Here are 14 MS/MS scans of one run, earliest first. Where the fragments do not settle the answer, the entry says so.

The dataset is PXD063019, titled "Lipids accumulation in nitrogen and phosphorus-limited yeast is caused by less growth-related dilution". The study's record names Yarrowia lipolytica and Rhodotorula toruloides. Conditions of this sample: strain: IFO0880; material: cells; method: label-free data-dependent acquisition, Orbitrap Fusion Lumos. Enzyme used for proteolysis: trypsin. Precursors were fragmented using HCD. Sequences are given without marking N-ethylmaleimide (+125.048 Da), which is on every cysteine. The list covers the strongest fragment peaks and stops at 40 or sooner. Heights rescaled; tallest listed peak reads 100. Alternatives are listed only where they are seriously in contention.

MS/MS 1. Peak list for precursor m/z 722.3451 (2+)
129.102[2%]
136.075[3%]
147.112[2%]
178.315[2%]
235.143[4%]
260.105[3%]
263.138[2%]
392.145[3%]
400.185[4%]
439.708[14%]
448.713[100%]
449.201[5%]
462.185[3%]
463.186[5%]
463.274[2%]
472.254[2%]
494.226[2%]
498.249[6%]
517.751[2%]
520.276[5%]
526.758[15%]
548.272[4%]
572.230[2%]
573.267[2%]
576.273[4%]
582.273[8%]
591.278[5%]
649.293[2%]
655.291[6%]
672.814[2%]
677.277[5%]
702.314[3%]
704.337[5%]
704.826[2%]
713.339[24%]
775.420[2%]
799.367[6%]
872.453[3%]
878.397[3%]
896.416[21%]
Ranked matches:
#1 VYEGVPPPYDRK with an aluminium ion in place of three protons (+23.958 Da) (unlocalised), 90%
Identified fragments:
y1-H2O	129.102
Imm-Y	136.075
y1	147.112
a2	235.143
b2	263.138
y6²⁺	400.185
y7-H2O²⁺	439.708
y7²⁺	448.713
b4	449.201
y8²⁺	498.249
y9-H2O²⁺	517.751
a5	520.276
y9²⁺	526.758
b5	548.272
y10-H2O²⁺	582.273
y10²⁺	591.278
b11²⁺	649.293
y11²⁺	672.814
y5	702.314
precursor-H2O²⁺	713.339
y6	799.367
y7-H2O	878.397
y7	896.416

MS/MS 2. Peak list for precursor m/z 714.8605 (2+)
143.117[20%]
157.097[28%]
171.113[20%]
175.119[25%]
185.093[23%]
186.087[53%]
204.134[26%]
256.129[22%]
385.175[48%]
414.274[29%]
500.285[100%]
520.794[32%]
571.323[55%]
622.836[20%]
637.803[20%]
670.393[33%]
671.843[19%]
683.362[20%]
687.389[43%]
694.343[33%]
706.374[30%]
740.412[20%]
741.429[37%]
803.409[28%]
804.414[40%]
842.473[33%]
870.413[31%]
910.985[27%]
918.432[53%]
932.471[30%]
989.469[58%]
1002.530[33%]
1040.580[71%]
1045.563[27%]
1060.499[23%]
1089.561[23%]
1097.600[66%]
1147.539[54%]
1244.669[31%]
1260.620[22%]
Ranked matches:
#1 SPAELQGGQM(+15.99)PIGK, 65%
Identified fragments:
a2	157.097
b2	185.093
y2	204.134
b3	256.129
b4	385.175
y4	414.274
y8	803.409

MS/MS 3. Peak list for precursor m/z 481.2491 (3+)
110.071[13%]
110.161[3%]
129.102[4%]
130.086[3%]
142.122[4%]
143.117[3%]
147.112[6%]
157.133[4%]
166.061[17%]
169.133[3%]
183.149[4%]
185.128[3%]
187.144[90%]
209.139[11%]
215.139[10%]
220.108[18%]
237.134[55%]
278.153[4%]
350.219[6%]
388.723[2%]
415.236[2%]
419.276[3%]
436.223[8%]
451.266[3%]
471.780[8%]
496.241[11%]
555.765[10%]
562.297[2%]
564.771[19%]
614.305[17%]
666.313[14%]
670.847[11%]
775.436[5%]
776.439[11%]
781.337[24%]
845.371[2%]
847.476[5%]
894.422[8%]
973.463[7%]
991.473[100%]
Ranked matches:
#1 TIVHPLN(+0.98)TESAMK, 99%
Elemental formula: C62H104N16O21S | Monoisotopic mass: 1440.7283 Da | Cleavages seen: 10 of 12
Identified fragments:
Imm-H	110.071
y1-H2O	129.102
y1-NH3	130.086
y1	147.112
a2	187.144
int(VH-CO)	209.139
b2	215.139
int(VH)	237.134
y2	278.153
int(IVH)	350.219
b7²⁺	388.723
y4	436.223
b4	451.266
y9²⁺	496.241
y10-H2O²⁺	555.765
y10²⁺	564.771
y11²⁺	614.305
y6	666.313
y12²⁺	670.847
y7	781.337
y8	894.422
y9-H2O	973.463
y9	991.473

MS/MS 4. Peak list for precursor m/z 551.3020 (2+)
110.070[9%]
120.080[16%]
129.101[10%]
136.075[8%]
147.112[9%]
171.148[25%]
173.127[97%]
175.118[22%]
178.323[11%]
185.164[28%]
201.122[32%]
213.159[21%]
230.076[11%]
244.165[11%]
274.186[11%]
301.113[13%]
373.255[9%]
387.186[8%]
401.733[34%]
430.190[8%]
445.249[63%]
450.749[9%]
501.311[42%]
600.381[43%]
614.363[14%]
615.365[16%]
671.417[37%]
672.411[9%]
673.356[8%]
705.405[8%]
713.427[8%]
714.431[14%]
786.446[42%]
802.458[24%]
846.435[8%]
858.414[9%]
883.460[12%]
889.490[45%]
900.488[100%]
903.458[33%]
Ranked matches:
#1 SLNDAVQVVR picked at isotope +1, 90%
Elemental formula: C46H81N15O16 | Monoisotopic mass: 1099.5986 Da | Cleavages seen: 8 of 9
Identified fragments:
a2	173.127
y1	175.118
b2	201.122
int(ND)	230.076
y2	274.186
int(NDA)	301.113
y3	373.255
b4	430.190
y8²⁺	450.749
y4	501.311
y5	600.381
y6	671.417
y7	786.446
y8-NH3	883.460
y8	900.488

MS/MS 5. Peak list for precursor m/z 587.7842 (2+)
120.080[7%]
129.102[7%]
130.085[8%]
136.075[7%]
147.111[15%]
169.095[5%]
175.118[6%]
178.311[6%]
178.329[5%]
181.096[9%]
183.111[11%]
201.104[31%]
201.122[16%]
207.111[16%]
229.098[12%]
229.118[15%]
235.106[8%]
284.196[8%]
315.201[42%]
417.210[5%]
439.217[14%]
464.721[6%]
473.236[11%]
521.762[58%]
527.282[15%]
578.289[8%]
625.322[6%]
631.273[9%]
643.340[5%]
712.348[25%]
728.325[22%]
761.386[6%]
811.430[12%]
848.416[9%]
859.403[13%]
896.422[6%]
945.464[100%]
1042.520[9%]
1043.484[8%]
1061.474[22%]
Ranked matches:
#1 MPPSSFPDPAK picked at isotope +1, 99%
Elemental formula: C53H80N12O16S | Monoisotopic mass: 1172.5536 Da | Cleavages seen: 7 of 10
Identified fragments:
Imm-F	120.080
y1-H2O	129.102
y1-NH3	130.085
y1	147.111
int(PA)	169.095
a2	201.104
y2-NH3	201.122
int(SF-CO)	207.111
b2	229.098
int(SF)	235.106
y3	315.201
y9-NH3²⁺	464.721
y9²⁺	473.236
y10²⁺	521.762
y5	527.282
precursor-H2O²⁺	578.289
int(PSSFPD)	631.273
y7	761.386
y8	848.416
y9	945.464
y10	1042.520

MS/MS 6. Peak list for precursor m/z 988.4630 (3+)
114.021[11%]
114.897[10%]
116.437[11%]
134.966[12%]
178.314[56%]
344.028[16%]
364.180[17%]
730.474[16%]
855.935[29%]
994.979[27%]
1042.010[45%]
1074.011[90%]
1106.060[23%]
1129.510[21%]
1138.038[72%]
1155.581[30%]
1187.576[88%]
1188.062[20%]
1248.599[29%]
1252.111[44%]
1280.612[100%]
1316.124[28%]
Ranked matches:
#1 ASSSAGEVQSAYDNLRPAPDM(+15.99)AISPEQR, 85%
Elemental formula: C122H195N37O47S | Monoisotopic mass: 2962.3727 Da | Cleavages seen: 8 of 27
Identified fragments:
y15²⁺	855.935
y17²⁺	994.979
y19-CH4SO²⁺	1042.010
y19²⁺	1074.011
y20²⁺	1138.038
y21-CH4SO²⁺	1155.581
y21²⁺	1187.576
y22²⁺	1252.111
y23²⁺	1280.612
y24²⁺	1316.124

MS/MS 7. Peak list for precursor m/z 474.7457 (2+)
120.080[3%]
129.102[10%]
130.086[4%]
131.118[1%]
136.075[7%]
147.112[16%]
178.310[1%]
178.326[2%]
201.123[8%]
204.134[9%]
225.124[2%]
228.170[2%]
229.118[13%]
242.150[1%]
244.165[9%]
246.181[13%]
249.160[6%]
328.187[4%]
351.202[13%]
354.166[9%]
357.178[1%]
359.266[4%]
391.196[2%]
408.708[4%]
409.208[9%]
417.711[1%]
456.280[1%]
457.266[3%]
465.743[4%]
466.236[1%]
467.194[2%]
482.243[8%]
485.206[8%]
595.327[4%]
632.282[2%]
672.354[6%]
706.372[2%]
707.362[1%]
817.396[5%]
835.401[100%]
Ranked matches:
#1 LQ(-17.03)ELMFGK, 60%
Identified fragments:
Imm-F	120.080
y1-H2O	129.102
y1-NH3	130.086
y1	147.112
y2	204.134
b2	225.124
y3	351.202
b3	354.166
precursor-H2O²⁺	465.743
precursor-NH3²⁺	466.236
y4	482.243
int(Q(-17.03)ELM)	485.206
y5	595.327
y7-H2O	817.396
y7	835.401

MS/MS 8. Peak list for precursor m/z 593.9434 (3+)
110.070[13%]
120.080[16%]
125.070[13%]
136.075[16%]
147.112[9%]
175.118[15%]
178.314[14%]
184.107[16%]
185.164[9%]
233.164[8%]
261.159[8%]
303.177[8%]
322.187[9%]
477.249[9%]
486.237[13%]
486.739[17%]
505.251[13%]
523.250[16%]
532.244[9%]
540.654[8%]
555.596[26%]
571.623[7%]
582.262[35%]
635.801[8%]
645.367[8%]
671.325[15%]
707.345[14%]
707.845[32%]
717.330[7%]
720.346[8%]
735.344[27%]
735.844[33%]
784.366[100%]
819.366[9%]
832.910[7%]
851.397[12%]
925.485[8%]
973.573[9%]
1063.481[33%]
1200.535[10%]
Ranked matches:
#1 N(+0.98)PPGNVHPDWVDEFR, 65%
#2 NPPGNVHPDWVDEFR picked at isotope +1, 25%
Deamidation and a 13C precursor both add about 1 Da.
Identified fragments, assuming the first:
Imm-H	110.070
Imm-F	120.080
y1	175.118
y2	322.187
int(PGNVH)	505.251
y8-H2O²⁺	523.250
y8²⁺	532.244
y14³⁺	555.596
b7	717.330
y12²⁺	735.844
y13²⁺	784.366
y14²⁺	832.910
y6	851.397
y8	1063.481
y9	1200.535

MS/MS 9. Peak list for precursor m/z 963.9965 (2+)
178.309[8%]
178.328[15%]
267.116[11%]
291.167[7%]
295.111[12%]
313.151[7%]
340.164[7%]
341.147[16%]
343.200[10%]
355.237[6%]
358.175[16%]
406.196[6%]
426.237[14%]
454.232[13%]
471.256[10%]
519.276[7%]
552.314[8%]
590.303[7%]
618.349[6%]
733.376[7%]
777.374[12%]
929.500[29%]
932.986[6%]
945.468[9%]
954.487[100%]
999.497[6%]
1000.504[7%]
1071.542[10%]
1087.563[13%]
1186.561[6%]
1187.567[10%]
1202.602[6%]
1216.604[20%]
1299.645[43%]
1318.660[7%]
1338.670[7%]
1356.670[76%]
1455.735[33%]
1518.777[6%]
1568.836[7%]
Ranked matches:
#1 QTGAIVGPDGTPVDVLDSGK picked at isotope +1, 99%
Elemental formula: C82H136N22O31 | Monoisotopic mass: 1924.9742 Da | Cleavages seen: 12 of 19
Identified fragments:
y3	291.167
b4-H2O	340.164
b4-NH3	341.147
int(TGAI)	343.200
b4	358.175
y4	406.196
b5-NH3	454.232
b5	471.256
y5	519.276
b6-H2O	552.314
y6	618.349
y7	733.376
y9	929.500
precursor-H2O²⁺	954.487
y11	1087.563
y12	1202.602
y13	1299.645
y14-H2O	1338.670
y14	1356.670
y15	1455.735
y16	1568.836

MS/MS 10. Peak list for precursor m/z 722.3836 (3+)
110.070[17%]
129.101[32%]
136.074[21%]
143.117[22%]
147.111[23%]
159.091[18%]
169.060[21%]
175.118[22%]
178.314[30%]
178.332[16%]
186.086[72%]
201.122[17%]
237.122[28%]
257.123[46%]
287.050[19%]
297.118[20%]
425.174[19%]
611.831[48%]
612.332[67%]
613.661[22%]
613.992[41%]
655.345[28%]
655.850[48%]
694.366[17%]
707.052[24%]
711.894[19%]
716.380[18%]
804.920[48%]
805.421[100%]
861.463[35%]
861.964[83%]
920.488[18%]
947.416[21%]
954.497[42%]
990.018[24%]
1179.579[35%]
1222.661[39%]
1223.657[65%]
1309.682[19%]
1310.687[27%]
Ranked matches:
#1 ANAGQLGELSPQELHATLWK picked at isotope +2, 70%
#2 ANAGQ(+0.98)LGELSPQELHATLWK picked at isotope +1, 20%
Deamidation and a 13C precursor both add about 1 Da.
Identified fragments, assuming the first:
Imm-H	110.070
y1-H2O	129.101
y1	147.111
Imm-W	159.091
b2-NH3	169.060
b2	186.086
b3	257.123
b4-NH3	297.118
b5-NH3	425.174
y10²⁺	611.831
y10²⁺ iso1	612.332
y11²⁺	655.345
y11²⁺ iso1	655.850
y12²⁺	711.894
y14²⁺	804.920
y14²⁺ iso1	805.421
y15²⁺	861.463
y15²⁺ iso1	861.964
y10	1222.661
y10 iso1	1223.657
y11	1309.682
y11 iso1	1310.687

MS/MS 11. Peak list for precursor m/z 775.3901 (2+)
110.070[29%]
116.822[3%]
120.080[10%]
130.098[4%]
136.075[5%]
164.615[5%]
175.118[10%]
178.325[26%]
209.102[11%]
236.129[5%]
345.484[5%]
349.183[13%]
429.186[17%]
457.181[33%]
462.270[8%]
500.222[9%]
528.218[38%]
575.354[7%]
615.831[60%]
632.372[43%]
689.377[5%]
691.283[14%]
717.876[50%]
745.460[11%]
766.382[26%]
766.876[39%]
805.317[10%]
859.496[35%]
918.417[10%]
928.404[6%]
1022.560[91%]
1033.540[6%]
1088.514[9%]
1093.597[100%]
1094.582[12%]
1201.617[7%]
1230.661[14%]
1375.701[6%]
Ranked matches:
#1 DGFHAYNIGLLSSR, 99%
Elemental formula: C69H104N20O21 | Monoisotopic mass: 1548.7685 Da | Cleavages seen: 12 of 13
Identified fragments:
Imm-H	110.070
Imm-F	120.080
Imm-Y	136.075
y1	175.118
int(HA)	209.102
y3	349.183
a4	429.186
b4	457.181
y4	462.270
a5	500.222
b5	528.218
y5	575.354
y11²⁺	615.831
y6	632.372
y12²⁺	689.377
b6	691.283
y13²⁺	717.876
y7	745.460
precursor-H2O²⁺	766.382
precursor-NH3²⁺	766.876
b7	805.317
y8	859.496
b8	918.417
y9	1022.560
b10	1088.514
y10	1093.597
b11	1201.617
y11	1230.661

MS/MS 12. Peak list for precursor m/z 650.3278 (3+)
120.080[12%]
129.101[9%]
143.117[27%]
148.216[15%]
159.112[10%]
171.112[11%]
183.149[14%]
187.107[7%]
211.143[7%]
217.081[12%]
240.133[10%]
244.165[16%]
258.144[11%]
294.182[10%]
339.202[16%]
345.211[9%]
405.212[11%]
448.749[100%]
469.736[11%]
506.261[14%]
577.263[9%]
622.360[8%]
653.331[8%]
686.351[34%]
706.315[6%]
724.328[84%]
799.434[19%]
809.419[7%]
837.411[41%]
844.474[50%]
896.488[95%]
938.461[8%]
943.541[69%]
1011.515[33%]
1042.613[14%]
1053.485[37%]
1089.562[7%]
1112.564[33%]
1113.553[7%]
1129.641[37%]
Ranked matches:
#1 KFEN(+0.98)GFITDPICLTPK, 95%
Elemental formula: C90H137N19O27S | Monoisotopic mass: 1947.9652 Da | Cleavages seen: 10 of 15
Identified fragments:
Imm-F	120.080
y1-H2O	129.101
int(PI-CO)	183.149
int(PI)	211.143
int(TD)	217.081
y2	244.165
y3	345.211
b3	405.212
y7²⁺	448.749
b8²⁺	469.736
y8²⁺	506.261
b5	577.263
int(PICLT)	653.331
y5	686.351
b6-H2O	706.315
b6	724.328
y6	799.434
a7	809.419
b7	837.411
y7	896.488
b8	938.461
y8	1011.515
b9	1053.485
y9	1112.564

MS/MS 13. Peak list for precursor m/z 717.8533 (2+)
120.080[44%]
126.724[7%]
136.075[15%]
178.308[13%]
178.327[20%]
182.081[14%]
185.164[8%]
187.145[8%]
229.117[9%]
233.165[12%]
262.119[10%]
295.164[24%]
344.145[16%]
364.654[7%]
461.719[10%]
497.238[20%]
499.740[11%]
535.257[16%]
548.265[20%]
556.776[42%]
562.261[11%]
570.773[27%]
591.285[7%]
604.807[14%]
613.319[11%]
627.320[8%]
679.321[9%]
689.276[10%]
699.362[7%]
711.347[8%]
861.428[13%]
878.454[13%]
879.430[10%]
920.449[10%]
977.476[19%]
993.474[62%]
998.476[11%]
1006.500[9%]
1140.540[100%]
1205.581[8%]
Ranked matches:
#1 AADGNHISLNFLY, 80%
Identified fragments:
Imm-F	120.080
Imm-Y	136.075
y1	182.081
int(NF)	262.119
y2	295.164
b10²⁺	497.238
b11-NH3²⁺	562.261
b11²⁺	570.773
b12²⁺	627.320
b7	679.321
b9-H2O	861.428
b9	879.430
b10	993.474
b11	1140.540

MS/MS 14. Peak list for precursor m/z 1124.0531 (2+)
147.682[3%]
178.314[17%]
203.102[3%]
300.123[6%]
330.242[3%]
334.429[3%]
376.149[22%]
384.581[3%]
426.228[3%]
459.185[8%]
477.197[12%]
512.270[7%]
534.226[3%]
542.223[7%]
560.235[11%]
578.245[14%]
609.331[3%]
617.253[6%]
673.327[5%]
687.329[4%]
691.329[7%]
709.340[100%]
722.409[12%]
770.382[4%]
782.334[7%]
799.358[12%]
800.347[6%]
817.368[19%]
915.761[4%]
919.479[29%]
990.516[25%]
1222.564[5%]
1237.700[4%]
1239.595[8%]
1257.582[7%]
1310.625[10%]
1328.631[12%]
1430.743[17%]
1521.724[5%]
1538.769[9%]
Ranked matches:
#1 TVSTENNAPQ(+0.98)TLAPIPYDTTI, 55%
Identified fragments:
int(TT)	203.102
int(PYD)	376.149
int(TENN)	459.185
int(PYDT)	477.197
int(PQ(+0.98)TLA)	512.270
int(PYDTT)	578.245
y6-H2O	691.329
y6	709.340
b8-H2O	799.358
b8-NH3	800.347
b8	817.368
y8	919.479
y9	990.516
b12-H2O	1239.595
b13-H2O	1310.625
b13	1328.631
y13	1430.743
b15	1538.769